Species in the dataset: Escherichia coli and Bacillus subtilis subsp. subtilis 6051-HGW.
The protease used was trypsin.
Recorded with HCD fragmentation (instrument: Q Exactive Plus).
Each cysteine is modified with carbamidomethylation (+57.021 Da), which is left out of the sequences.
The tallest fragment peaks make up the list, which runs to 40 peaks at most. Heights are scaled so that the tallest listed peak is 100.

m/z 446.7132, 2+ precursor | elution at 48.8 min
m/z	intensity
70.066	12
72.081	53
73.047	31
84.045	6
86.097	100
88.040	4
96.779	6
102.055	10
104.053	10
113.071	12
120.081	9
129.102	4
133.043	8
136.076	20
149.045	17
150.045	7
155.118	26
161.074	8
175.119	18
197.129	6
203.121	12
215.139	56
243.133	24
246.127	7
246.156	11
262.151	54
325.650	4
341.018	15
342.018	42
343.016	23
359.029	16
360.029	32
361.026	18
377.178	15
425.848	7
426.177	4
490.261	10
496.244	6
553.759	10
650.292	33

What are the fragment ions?
m/z 84.045: Imm-E-H2O
m/z 86.097: Imm-L/I
m/z 88.040: Imm-D
m/z 102.055: Imm-E
m/z 133.043: Imm-C(cam)
m/z 175.119: y1
m/z 215.139: a2
m/z 243.133: b2
m/z 262.151: y2
m/z 325.650: y5++
m/z 377.178: y3
m/z 490.261: y4
m/z 650.292: y5

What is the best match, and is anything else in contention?
LECLDSR
Posterior probability: 99%

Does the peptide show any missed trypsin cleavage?
No missed cleavages.

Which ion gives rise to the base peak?
The ion observed at m/z 86.097 is Imm-L/I. It represents the immonium ion of leucine or isoleucine.

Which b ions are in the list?
b2.

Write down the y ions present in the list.
y1, y2, y3, y4 and y5.